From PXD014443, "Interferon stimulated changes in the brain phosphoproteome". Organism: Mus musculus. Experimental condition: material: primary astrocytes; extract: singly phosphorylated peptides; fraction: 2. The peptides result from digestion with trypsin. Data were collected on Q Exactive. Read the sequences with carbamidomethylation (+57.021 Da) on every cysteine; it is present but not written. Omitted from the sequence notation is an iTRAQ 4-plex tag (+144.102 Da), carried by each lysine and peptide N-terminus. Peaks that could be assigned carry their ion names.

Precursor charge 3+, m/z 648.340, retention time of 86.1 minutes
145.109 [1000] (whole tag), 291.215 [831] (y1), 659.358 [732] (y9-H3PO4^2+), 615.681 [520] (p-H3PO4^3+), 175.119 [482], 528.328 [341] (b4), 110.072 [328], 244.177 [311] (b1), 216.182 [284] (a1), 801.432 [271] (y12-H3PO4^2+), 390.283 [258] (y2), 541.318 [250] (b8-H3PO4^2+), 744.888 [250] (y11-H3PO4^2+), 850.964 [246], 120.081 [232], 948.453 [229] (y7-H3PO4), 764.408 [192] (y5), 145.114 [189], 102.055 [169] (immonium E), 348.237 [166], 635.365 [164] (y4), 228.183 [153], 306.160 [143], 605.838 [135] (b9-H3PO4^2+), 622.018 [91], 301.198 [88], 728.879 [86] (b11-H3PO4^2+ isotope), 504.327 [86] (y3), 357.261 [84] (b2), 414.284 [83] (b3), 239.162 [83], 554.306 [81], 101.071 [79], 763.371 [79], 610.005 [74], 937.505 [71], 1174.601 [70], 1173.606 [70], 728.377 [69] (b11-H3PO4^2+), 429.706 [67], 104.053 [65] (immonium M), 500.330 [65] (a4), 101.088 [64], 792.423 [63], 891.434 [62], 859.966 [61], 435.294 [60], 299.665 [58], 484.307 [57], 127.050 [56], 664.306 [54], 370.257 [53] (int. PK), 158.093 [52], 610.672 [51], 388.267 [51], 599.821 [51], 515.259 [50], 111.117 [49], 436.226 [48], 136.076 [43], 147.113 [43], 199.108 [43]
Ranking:
  VLGNPKS[+79.9663]DEMNVK	0.99
Modifications: phosphorylation on S7
Elemental formula: C72[13C]9H140N20[15N]3O27PS
Theoretical neutral mass: 1941.9960 Da
Share of listed intensity explained: 63%
Cleavages seen: 9 of 12
From protein: Myosin light polypeptide 6 (Myl6, Q60605)